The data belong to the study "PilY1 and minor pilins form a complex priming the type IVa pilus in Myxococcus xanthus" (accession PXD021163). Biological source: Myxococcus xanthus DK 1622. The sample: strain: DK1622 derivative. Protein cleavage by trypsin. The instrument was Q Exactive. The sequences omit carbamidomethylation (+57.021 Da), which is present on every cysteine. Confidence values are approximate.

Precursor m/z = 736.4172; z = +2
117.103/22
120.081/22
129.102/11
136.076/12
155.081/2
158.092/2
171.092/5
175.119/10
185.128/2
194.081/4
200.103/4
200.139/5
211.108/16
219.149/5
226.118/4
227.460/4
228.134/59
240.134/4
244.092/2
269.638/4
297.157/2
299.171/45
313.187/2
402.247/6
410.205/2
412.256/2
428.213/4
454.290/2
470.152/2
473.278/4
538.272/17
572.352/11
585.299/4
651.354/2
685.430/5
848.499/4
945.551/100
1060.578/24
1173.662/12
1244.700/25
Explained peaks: 175.119: y1 +R; 402.247: y4 +GGL; 572.352: y6 +GL; 685.430: y7 +L; 848.499: y8 +Y; 945.551: y9 +P; 473.278: y9 2+; 1060.578: y10 +D; 1173.662: y11 +L; 1244.700: y12 +A; 228.134: b2 +VQ; 299.171: b3 +A; 412.256: b4 +L; 158.092: y1-NH3; 211.108: b2-NH3; 200.139: a2; 185.128: int AL; 200.103: int QA; 313.187: int QAL; 428.213: int QALD; 136.076: imm Y
Shortlist:
#1 VQALDPYLGLGGLR: secure, 99%
Elemental formula: C67H110N18O19
Calculated mass: 1470.8195 Da
Share of listed intensity explained: 75%
Bond coverage: 9 of 13
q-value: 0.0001
Protein match: Lipoprotein (MXAN_0822, Q1DE38)
Location: 134-147
Measured neutral mass: 1470.820 Da